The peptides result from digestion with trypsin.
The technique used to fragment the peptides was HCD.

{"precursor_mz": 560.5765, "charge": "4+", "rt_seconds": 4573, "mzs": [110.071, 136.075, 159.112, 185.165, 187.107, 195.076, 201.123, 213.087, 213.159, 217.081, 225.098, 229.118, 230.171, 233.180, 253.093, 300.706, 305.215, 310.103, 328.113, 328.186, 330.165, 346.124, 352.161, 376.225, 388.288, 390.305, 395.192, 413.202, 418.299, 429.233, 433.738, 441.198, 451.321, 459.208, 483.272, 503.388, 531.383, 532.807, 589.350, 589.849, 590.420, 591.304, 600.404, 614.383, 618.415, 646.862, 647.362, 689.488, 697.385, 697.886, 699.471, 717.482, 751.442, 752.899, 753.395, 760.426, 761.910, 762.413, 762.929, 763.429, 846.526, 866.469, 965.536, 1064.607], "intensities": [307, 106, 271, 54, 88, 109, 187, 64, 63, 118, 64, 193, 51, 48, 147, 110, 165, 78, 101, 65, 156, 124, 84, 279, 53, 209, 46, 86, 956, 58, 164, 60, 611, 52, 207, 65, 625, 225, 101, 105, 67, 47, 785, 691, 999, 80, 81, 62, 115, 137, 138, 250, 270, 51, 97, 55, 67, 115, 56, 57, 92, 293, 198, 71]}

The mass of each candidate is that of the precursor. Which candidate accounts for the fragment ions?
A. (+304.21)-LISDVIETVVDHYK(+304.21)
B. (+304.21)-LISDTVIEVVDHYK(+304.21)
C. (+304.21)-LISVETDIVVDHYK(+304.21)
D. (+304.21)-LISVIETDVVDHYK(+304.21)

C fits best. Tally of matched b and y ions: 13 for A, 13 for B, 19 for C and 15 for D.

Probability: 0.99
Marked peaks: 451.32 (y(1)); 614.38 (y(2)); 751.44 (y(3)); 376.23 (y(3) 2+); 866.47 (y(4)); 433.74 (y(4) 2+); 965.54 (y(5)); 483.27 (y(5) 2+); 1064.61 (y(6)); 532.81 (y(6) 2+); 589.35 (y(7) 2+); 646.86 (y(8) 2+); 697.39 (y(9) 2+); 761.91 (y(10) 2+); 418.30 (b(1)); 531.38 (b(2)); 618.42 (b(3)); 717.48 (b(4)); 846.53 (b(5)); 752.90 (y(10)-H2O 2+); 753.40 (y(10)-NH3 2+); 600.40 (b(3)-H2O); 699.47 (b(4)-H2O); 390.31 (a(1)); 503.39 (a(2)); 590.42 (a(3)); 689.49 (a(4)); 159.11 (internal SV-CO); 185.17 (internal IV-CO); 187.11 (internal SV); 201.12 (internal IS); 213.16 (internal IV); 217.08 (internal TD); 225.10 (internal DH-CO); 229.12 (internal VE); 253.09 (internal DH); 328.11 (internal ETD-H2O); 328.19 (internal DIV); 330.17 (internal VET); 346.12 (internal ETD); 352.16 (internal VDH); 429.23 (internal ISVE); 459.21 (internal ETDI); 110.07 (Imm-H); 136.08 (Imm-Y); 305.22 (cleaved tag); 589.85 (y(7) 2+ isotope); 647.36 (y(8) 2+ isotope); 697.89 (y(9) 2+ isotope); 762.41 (y(10) 2+ isotope)